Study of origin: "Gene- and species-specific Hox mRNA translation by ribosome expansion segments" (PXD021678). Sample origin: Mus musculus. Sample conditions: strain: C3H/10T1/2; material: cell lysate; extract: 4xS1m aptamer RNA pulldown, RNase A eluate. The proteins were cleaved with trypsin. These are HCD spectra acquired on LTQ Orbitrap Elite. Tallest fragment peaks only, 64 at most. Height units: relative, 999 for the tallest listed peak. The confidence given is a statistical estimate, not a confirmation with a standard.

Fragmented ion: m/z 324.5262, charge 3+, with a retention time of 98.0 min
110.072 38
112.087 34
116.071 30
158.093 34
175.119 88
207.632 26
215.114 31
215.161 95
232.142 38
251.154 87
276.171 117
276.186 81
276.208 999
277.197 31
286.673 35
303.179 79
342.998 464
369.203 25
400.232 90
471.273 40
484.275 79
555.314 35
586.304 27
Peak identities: 175.119 = y1 | 232.142 = y2 | 303.179 = y3 | 400.232 = y4 | 471.273 = y5 | 586.304 = y6 | 251.154 = b2^2 | 286.673 = b3^2 | 158.093 = y1-17 | 215.114 = y2-17 | 484.275 = b2-17 | 555.314 = b3-17 | 112.087 = R-17 immonium
Potential peptides: {"[TMT6plex]-RDAPAGR": "99%"}
Mods: a TMT 6/10/11-plex tag on the N-terminus | Molecular formula: C37[13C]4H71N14[15N]O12 | Precursor mass error: +5.8 ppm | Intensity explained: 27% | Bonds covered: 6 of 6 | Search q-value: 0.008 | Protein: Large ribosomal subunit protein uL2 (Rpl8, P62918) | Location: 227-233 | Protein's organism: Mus musculus | Observed mass: 970.557 Da | Residues the ladder does not order: none